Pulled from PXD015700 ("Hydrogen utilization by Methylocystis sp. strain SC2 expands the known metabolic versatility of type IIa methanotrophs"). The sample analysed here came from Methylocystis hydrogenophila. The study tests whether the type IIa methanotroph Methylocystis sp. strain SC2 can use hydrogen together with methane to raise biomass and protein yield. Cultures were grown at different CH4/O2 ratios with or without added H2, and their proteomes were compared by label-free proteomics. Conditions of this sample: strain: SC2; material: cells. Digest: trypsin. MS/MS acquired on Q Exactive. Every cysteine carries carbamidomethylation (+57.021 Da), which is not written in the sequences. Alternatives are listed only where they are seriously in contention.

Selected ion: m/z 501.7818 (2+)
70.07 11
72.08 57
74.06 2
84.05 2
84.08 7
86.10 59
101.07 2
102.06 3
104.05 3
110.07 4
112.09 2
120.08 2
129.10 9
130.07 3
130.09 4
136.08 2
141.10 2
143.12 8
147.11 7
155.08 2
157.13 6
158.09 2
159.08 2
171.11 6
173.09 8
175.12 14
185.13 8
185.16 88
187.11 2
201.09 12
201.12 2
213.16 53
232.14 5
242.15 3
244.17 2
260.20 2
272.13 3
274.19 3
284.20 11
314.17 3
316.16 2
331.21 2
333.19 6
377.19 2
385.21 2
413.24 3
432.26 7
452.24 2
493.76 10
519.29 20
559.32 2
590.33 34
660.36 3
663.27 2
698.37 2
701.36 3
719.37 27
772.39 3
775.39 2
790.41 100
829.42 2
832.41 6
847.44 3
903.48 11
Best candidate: VLAEASVTGR
Conf.: 0.99
Mods: none | Calculated monoisotopic mass: 1001.5506 Da | Measured neutral mass: 1001.549 Da
Matched peaks:
70.07 11 n/a
72.08 57 immonium V
74.06 2 immonium T
84.05 2 immonium E-H2O
84.08 7 n/a
86.10 59 immonium L/I
101.07 2 n/a
102.06 3 immonium E
104.05 3 n/a
110.07 4 n/a
112.09 2 immonium R-NH3
120.08 2 n/a
129.10 9 n/a
130.07 3 n/a
130.09 4 n/a
136.08 2 n/a
141.10 2 n/a
143.12 8 n/a
147.11 7 n/a
155.08 2 n/a
157.13 6 internal LA-CO
158.09 2 y_1-NH3
159.08 2 internal AS
171.11 6 n/a
173.09 8 internal AE-CO
175.12 14 y_1
185.13 8 internal LA
185.16 88 a_2
187.11 2 internal SV
201.09 12 internal AE
201.12 2 internal VT
213.16 53 b_2
232.14 5 y_2
242.15 3 n/a
244.17 2 n/a
260.20 2 n/a
272.13 3 internal AEA
274.19 3 n/a
284.20 11 b_3
314.17 3 internal LAE
316.16 2 y_3-NH3
331.21 2 n/a
333.19 6 y_3
377.19 2 n/a
385.21 2 internal LAEA
413.24 3 b_4
432.26 7 y_4
452.24 2 y_9++
493.76 10 n/a
519.29 20 y_5
559.32 2 n/a
590.33 34 y_6
660.36 3 n/a
663.27 2 n/a
698.37 2 n/a
701.36 3 y_7-H2O
719.37 27 y_7
772.39 3 y_8-H2O
775.39 2 n/a
790.41 100 y_8
829.42 2 n/a
832.41 6 n/a
847.44 3 n/a
903.48 11 y_9
Probable second peptide in the scan: VAGDTIDVGR, 2+, precursor 501.76. Ions: 171.11 -> b_2; 331.21 -> y_3; 559.32 -> y_5; 660.36 -> y_6; 775.39 -> y_7; 832.41 -> y_8